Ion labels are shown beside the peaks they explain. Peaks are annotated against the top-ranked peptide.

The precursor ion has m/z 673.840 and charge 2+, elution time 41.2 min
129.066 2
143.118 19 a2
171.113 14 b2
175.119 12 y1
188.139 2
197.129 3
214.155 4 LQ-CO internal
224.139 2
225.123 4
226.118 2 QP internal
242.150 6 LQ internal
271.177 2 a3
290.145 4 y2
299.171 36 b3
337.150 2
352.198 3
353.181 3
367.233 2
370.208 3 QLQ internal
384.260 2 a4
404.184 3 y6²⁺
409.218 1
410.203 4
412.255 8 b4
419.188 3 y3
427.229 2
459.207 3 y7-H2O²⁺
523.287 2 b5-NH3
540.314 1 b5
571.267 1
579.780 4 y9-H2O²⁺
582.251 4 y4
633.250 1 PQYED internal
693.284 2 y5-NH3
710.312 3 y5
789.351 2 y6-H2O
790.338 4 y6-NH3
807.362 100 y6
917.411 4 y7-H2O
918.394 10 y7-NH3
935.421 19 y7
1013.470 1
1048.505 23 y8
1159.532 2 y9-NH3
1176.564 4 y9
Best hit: GLQLQPQYEDR
Probability: 99%
Modified residues: none
Formula: C58H91N17O20
Theoretical neutral mass: 1345.6626 Da
Backbone bonds with an ion: 9 of 10
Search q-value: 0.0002
Measured neutral mass: 1345.665 Da

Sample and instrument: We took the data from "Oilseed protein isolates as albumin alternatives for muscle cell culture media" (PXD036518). The study tests bulk oilseed protein isolates from rapeseed, cottonseed and soybean as cheap replacements for recombinant albumin in serum-free media for bovine muscle stem cells. The isolates were characterized by shotgun proteomics to relate their protein composition to their function in culture. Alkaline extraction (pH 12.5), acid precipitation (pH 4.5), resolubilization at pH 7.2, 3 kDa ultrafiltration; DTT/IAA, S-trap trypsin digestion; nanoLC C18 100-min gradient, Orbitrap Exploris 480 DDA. Recorded for this sample: organism: Brassica napus; material: rapeseed protein isolate; extract: alkaline extraction, acid precipitation, soluble at pH 7.2, ultrafiltration 3 kDa. Proteins were proteolysed with trypsin. The instrument in this experiment was Orbitrap Exploris 480; ions were fragmented by HCD.